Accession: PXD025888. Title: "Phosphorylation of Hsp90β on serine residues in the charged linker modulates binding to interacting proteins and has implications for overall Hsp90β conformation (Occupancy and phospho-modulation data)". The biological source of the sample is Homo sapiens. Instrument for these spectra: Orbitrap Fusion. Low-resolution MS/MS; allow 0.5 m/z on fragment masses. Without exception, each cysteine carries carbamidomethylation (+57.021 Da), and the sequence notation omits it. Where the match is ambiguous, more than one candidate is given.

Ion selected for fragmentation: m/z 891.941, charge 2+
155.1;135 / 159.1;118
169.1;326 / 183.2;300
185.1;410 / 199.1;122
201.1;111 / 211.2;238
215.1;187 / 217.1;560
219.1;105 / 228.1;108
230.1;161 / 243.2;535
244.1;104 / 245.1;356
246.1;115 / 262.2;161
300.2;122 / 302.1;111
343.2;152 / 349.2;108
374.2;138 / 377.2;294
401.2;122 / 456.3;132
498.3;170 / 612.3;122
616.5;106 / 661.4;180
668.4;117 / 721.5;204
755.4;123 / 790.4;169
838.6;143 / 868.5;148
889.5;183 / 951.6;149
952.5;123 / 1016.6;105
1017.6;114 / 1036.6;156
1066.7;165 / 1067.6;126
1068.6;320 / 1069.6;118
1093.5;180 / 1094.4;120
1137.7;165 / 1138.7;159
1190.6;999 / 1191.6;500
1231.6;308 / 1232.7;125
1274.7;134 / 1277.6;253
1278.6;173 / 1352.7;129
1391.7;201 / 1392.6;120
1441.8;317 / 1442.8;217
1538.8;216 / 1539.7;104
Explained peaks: y1 = 185.1; y2 = 300.2; y4 = 498.3; y5 = 661.4; y6 = 790.4; y7 = 889.5; y8 = 1036.6; y9 = 1093.5; y10 = 1190.6; y11 = 1277.6; y12 = 1391.7; y13 = 1538.8; b2 = 245.1; b2-NH3 = 228.1; b3-H2O = 374.2; a2 = 217.1; y9 iso1 = 1094.4; y10 iso1 = 1191.6; y11 iso1 = 1278.6; y12 iso1 = 1392.6; y13 iso1 = 1539.7
Plausible peptides:
1) LMFNSPGFVEYVVDR[+10.0083]: 0.99
Modifications: a heavy SILAC label on R15; Molecular formula: C76[13C]6H121N15[15N]4O23S; Matched intensity: 42%; Protein: 26S proteasome non-ATPase regulatory subunit 5 (PSMD5, Q16401); Location: 430-444; Organism: Homo sapiens; Precursor neutral mass: 1781.867 Da